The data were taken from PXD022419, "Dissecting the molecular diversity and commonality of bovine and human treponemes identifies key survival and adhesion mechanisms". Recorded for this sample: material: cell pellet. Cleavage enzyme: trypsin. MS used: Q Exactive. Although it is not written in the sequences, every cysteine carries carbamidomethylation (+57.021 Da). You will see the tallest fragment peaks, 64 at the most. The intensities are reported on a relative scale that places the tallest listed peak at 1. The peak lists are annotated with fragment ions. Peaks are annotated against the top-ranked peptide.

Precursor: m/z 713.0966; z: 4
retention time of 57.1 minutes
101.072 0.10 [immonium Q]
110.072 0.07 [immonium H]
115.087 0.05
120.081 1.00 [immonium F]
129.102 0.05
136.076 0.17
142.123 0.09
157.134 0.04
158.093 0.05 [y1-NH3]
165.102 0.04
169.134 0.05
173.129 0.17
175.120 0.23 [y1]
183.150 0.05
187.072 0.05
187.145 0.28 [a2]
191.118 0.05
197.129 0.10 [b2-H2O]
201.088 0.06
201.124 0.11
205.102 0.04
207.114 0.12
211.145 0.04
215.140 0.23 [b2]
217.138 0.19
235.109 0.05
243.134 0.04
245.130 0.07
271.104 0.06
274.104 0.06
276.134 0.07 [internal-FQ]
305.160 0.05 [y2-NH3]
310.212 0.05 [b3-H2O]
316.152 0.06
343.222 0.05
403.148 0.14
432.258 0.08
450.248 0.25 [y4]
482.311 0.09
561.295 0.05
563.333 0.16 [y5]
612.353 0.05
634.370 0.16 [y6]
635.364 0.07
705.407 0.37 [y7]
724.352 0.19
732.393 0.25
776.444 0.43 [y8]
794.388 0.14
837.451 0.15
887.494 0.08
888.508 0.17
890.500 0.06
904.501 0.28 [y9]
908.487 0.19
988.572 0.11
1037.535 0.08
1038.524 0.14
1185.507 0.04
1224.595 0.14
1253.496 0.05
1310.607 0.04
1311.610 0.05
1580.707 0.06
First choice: ITINDGQTHPVDSSDM[+15.9949]AFQAAAIGAFR
Confidence: strong, 90%
Modified residues: oxidation on M16; Theoretical neutral mass: 2848.3450 Da; Intensity explained: 48%; Bond coverage: 8 of 26; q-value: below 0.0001; From protein: Elongation factor G (fusA, A0AA87NRK8); Precursor neutral mass: 2848.357 Da; Order not fixed by the main ion series: I1-T2, I3-F18, G24-F26
Another precursor seems to contribute: ISDAEALYEAVSR, charge 2, m/z 712.36; its peaks: b2 201.124; b3 316.152; y4 432.258; y7 837.451; y8 908.487; y9 1037.535